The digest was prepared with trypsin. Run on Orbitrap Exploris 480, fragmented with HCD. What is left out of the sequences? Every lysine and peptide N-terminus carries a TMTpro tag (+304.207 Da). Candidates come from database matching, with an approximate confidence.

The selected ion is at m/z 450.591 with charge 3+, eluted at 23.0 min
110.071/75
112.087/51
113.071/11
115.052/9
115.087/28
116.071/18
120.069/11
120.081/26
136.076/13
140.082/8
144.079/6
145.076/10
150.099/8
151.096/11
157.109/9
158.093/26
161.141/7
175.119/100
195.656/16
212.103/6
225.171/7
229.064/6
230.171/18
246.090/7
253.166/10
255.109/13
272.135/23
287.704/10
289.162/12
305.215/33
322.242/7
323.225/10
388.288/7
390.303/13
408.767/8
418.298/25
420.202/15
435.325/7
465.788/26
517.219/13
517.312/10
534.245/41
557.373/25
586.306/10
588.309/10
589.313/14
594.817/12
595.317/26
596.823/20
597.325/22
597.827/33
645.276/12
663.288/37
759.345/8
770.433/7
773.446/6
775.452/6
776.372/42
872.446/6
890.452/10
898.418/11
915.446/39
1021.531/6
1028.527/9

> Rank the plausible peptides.
IRIENMNR, confident

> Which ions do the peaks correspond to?
  175.119 y1
  289.162 y2
  420.202 y3
  534.245 y4
  663.288 y5
  776.372 y6
  418.298 b1
  287.704 b2(2+)
  408.767 b4(2+)
  465.788 b5(2+)
  157.109 y1-18
  158.093 y1-17
  272.135 y2-17
  517.219 y4-17
  645.276 y5-18
  759.345 y6-17
  915.446 y7-17
  557.373 b2-17
  390.303 a1
  246.090 NM internal
  112.087 immonium R-17
  305.215 tag ion

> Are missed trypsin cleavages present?
The sequence shows 1: after R2.